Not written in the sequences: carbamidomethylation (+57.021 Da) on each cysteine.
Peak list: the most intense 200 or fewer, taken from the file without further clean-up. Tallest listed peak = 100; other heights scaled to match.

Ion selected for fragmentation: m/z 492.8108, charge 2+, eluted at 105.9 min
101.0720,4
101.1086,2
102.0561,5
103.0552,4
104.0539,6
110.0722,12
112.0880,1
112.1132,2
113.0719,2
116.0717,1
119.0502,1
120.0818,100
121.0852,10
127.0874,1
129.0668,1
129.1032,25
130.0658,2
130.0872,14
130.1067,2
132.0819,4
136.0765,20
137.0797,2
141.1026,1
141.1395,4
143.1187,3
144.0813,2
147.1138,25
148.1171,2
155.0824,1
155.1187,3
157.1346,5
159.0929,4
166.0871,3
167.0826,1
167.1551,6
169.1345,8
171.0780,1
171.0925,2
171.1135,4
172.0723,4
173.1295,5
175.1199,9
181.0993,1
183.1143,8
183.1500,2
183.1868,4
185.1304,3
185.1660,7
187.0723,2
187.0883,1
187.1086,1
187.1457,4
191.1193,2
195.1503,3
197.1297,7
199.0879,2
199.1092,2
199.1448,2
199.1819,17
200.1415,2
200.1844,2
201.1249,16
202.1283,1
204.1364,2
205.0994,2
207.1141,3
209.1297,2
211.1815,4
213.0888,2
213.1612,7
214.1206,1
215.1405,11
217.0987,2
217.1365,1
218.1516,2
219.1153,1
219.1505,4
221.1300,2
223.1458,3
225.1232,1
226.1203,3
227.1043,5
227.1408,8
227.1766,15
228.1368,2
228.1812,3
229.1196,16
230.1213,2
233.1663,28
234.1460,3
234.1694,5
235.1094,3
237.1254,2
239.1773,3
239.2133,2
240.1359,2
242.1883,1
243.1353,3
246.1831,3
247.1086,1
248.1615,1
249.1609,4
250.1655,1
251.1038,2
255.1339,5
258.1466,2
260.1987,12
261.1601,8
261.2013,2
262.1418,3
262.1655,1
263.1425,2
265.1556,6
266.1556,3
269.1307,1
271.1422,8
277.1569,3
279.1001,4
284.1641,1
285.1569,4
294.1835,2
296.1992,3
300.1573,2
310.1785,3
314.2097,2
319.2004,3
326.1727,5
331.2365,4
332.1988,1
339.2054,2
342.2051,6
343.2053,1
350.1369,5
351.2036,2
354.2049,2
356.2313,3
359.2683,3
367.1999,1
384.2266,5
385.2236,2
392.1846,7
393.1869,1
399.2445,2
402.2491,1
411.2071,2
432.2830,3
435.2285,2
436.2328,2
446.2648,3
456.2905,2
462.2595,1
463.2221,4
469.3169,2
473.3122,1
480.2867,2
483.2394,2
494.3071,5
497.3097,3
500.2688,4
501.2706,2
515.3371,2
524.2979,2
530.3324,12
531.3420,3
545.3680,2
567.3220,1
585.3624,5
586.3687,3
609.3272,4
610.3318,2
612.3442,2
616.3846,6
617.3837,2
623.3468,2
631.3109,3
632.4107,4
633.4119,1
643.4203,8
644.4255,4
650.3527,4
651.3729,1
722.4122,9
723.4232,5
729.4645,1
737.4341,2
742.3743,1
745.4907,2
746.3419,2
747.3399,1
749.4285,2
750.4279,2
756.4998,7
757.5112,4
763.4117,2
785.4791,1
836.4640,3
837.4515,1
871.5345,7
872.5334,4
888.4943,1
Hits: {"IDLIGNVLK": 0.99}
Mods: none | Chemical formula: C45H81N11O13 | Theoretical neutral mass: 983.6015 Da | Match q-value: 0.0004 | Source protein: Armadillo-like helical domain-containing protein (CAALFM_CR05500CA, Q59M47) | Species: Candida albicans | Neutral mass: 983.607 Da | Order taken from the database: none
Matched peaks: 147.1138 y1, 260.1987 y2, 359.2683 y3, 473.3122 y4, 530.3324 y5, 643.4203 y6, 756.4998 y7, 871.5345 y8, 229.1196 b2, 342.2051 b3, 129.1032 y1-H2O, 130.0872 y1-NH3, 242.1883 y2-H2O, 609.3272 b6-NH3, 201.1249 a2, 314.2097 a3, 101.1086 immonium K, 130.1067 y1-H2O iso1, 148.1171 y1 iso1, 202.1283 a2 iso1, 230.1213 b2 iso1, 261.2013 y2 iso1, 343.2053 b3 iso1, 610.3318 b6-NH3 iso1, 644.4255 y6 iso1, 872.5334 y8 iso1
Probable co-eluting peptide: LFALIDYK [z=2] - 261.1601 b2, 310.1785 y2, 332.1988 b3, 651.3729 y5, 722.4122 y6, 836.4640 b7

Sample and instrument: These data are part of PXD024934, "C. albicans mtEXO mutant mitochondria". The material is from Candida albicans. Recorded for this sample: material: isolated mitochondria; extract: FASP trypsin digest. The digest was prepared with trypsin. MS instrument: LTQ Orbitrap Elite | fragmentation: HCD.